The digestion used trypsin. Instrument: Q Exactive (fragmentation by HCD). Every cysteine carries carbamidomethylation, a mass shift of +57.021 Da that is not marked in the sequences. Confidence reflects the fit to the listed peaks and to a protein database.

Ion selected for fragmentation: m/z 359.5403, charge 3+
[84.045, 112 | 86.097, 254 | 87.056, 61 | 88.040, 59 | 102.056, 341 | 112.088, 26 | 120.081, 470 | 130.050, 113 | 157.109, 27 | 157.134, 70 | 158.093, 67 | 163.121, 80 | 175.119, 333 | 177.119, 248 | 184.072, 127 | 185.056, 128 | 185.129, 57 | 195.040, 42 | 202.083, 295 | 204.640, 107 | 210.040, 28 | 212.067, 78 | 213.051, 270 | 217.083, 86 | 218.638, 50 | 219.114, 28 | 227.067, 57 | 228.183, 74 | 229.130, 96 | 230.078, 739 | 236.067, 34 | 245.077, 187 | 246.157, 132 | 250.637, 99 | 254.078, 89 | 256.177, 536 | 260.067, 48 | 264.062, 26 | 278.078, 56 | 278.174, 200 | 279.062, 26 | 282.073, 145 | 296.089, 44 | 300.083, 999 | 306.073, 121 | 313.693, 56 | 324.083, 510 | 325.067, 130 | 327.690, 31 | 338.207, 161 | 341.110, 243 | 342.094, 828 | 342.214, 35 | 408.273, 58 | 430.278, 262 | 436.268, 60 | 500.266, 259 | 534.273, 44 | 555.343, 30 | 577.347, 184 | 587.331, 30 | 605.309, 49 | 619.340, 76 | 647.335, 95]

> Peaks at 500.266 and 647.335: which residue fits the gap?
With a residue mass of 147.068, phenylalanine (F) matches the gap of 147.069.

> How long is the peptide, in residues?
9 residues in total.

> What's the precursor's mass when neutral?
Using (m/z − 1.00728) × 3, the mass is 1075.599 Da.

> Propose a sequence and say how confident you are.
RVPM(+15.99)FAIAR [very strong, 99%]

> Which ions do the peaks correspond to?
86.097 (imm L/I), 112.088 (imm R-NH3), 120.081 (imm F), 157.109 (y(1)-H2O), 158.093 (y(1)-NH3), 175.119 (y(1)), 177.119 (b(3)++), 228.183 (a(2)), 229.130 (y(2)-NH3), 246.157 (y(2)), 250.637 (b(4)++), 256.177 (b(2)), 338.207 (precursor-CH4SO+++), 342.214 (y(3)-NH3), 430.278 (y(4)), 436.268 (b(4)-CH4SO), 500.266 (b(4)), 577.347 (y(5)), 619.340 (a(5)), 647.335 (b(5))